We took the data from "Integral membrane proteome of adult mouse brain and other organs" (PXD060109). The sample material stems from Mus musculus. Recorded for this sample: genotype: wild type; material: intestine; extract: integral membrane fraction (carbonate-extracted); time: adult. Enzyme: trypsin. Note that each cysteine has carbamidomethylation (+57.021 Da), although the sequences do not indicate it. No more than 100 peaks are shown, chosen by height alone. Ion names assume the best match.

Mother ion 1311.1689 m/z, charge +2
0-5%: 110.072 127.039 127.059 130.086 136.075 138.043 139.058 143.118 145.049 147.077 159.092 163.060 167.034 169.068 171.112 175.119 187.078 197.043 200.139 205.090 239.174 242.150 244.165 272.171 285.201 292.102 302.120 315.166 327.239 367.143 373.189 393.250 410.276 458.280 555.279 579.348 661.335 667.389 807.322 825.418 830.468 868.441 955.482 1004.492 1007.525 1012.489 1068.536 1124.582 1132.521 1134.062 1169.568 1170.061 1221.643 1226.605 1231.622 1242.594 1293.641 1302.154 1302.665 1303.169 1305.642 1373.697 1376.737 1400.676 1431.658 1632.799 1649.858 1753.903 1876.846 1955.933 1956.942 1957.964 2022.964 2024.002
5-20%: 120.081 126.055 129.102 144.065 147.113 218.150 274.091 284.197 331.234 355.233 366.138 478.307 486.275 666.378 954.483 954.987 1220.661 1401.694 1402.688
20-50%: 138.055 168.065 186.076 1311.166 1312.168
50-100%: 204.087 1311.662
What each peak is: y1 +K 147.11 | y2 +A 218.15 | y3 +L 331.23 | y4 +F 478.31 | y5 +T 579.35 | y6 +S 666.38 | y8 +SD 868.44 | y12 1220.66 | y13 +R 1376.74 | y15 +CL 1649.86 | y17²⁺ +EE 954.48 | y18 +D 2022.96 | y19²⁺ +L 1068.54 | y20²⁺ +M 1134.06 | y21²⁺ +A 1169.57 | b2 +GI 171.11 | b3 +L 284.20 | b4 +A 355.23 | b5 +M 486.28 | b10 1132.52 | b12 +LR 1401.69 | b16 1753.90 | b18 +SD 1955.93 | y1-H2O 129.10 | y1-NH3 130.09 | y2-H2O 200.14 | b8-H2O 825.42 | a2 143.12 | a4 327.24 | a5 458.28 | a12 1373.70 | p-H2O²⁺ 1302.15 | p-NH3²⁺ 1302.67 | p²⁺ 1311.17 | int PGVVSD 555.28 | imm F 120.08 | b3 13C 285.20 | y17²⁺ 13C 954.99 | y17²⁺ 13C2 955.48 | y21²⁺ 13C 1170.06 | p-NH3²⁺ 13C 1303.17 | b12 13C 1402.69 | b18 13C 1956.94
Call: GILAMLDEECLRPGVVSDSTFLAK (0.99)
Calculated mass: 2620.3241 Da; Matched intensity: 34%; Backbone bonds with an ion: 17 of 23; Protein's organism: Mus musculus; Precursor neutral mass: 2620.323 Da; Residues whose order the peaks leave open: G1-I2, P13-V16, S17-D18